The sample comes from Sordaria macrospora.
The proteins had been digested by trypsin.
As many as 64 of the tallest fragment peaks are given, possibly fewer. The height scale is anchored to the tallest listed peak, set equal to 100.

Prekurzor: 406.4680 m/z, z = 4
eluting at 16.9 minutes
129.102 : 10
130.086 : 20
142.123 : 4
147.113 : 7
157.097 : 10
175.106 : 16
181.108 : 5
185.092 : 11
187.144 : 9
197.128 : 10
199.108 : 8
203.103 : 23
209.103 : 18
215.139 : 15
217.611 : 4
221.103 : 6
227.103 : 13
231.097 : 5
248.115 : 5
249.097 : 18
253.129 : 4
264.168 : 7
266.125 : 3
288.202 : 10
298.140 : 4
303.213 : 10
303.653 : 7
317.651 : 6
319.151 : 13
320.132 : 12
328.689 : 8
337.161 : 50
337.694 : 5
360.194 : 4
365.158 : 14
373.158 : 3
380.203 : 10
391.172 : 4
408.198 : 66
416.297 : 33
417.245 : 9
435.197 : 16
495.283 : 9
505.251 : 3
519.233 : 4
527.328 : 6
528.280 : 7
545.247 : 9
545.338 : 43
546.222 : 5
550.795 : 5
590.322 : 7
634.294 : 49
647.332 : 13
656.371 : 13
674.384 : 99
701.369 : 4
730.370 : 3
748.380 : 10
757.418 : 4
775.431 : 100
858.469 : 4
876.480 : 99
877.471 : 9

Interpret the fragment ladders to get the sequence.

The precursor at m/z 406.4680 with charge 4+ has a neutral mass of 1621.843 Da.

Stepping through the y ions from the C-terminus, beginning from water plus a proton (19.018):
y1 147.113: +128.095 = K
y2 303.213: +156.100 = R
y3 416.297: +113.084 = L/I
y4 545.338: +129.041 = E
y5 674.384: +129.046 = E
y6 775.431: +101.047 = T
y7 876.480: +101.049 = T
Whole peptide (MH+) minus the last y ion: 746.37 = a stretch that the mass alone does not identify

From a start of one proton (1.007), the b ions read from the N-terminal end:
b? 337.161: +336.154 = a stretch that the mass alone does not identify
b? 408.198: +71.037 = A
b? 505.251: +97.053 = P
b? 634.294: +129.043 = E

The complement of y 876.480 lies 113.08 from b 634.294: L/I

That gives [gap 336.154]APELTTEELRK; these steps do not settle the rest. Any L could be I.

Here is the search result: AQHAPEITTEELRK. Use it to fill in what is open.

AQH weighs 336.155, for the gap of 336.154.
The whole peptide comes to 1621.842 Da, against 1621.843 measured.

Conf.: 98%
Peak identities:
147.113	y1
303.213	y2
416.297	y3
545.338	y4
674.384	y5
337.694	y5++
775.431	y6
876.480	y7
495.283	y8++
337.161	b3
408.198	b4
505.251	b5
253.129	b5++
634.294	b6
317.651	b6++
129.102	y1-H2O
130.086	y1-NH3
527.328	y4-H2O
264.168	y4-H2O++
656.371	y5-H2O
328.689	y5-H2O++
757.418	y6-H2O
858.469	y7-H2O
550.795	y9-H2O++
319.151	b3-H2O
320.132	b3-NH3
391.172	b4-NH3
380.203	a4
175.106	TT-CO internal
181.108	HA-CO internal
185.092	TT-H2O internal
187.144	IT-CO internal
197.128	IT-H2O internal
199.108	PE-CO internal
203.103	TT internal
209.103	HA internal
215.139	IT internal
227.103	PE internal
231.097	TE internal
266.125	QH internal
298.140	APE internal
435.197	HAPE internal
528.280	EELR internal